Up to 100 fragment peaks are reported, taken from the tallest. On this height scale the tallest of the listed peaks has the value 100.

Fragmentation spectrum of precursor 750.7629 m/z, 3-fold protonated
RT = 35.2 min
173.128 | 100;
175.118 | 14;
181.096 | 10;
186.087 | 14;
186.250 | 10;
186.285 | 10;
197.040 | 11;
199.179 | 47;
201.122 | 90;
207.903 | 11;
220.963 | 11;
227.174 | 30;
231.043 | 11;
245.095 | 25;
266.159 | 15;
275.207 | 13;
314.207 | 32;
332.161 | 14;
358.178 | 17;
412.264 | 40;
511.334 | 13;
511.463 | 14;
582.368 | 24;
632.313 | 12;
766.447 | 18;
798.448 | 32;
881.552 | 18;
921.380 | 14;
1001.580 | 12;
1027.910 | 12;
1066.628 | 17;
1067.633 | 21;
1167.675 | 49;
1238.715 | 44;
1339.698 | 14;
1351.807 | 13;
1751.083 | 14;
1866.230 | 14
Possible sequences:
1. TVLLLDPM(+15.99)LATGQSIVAVHKK: firm
Molecular formula: C101H176N26O29S; Error: -6.6 ppm; Share of listed intensity explained: 78%; Cleavages seen: 12 of 20; Observed mass: 2249.267 Da
Marked peaks:
a(2)	173.128
internal-GQ	186.087
internal-LL-CO	199.179
b(2)	201.122
internal-LL	227.174
internal-PM(+15.99)	245.095
internal-HK	266.159
y(2)	275.207
b(3)	314.207
internal-M(+15.99)LA	332.161
internal-PM(+15.99)L	358.178
y(3)	412.264
y(4)	511.334
y(5)	582.368
y(15)-CH4SO(2+)	766.447
y(15)(2+)	798.448
y(8)	881.552
y(10)	1066.628
y(10) isotope	1067.633
y(11)	1167.675
y(12)	1238.715
y(13)	1351.807

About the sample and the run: The sample was prepared from Flavobacterium johnsoniae UW101. Sample details: strain: UW101; material: soluble fraction; extract: SDS-PAGE gel bands, trypsin digest. The proteins underwent trypsin digestion. Measured on Orbitrap Fusion Lumos.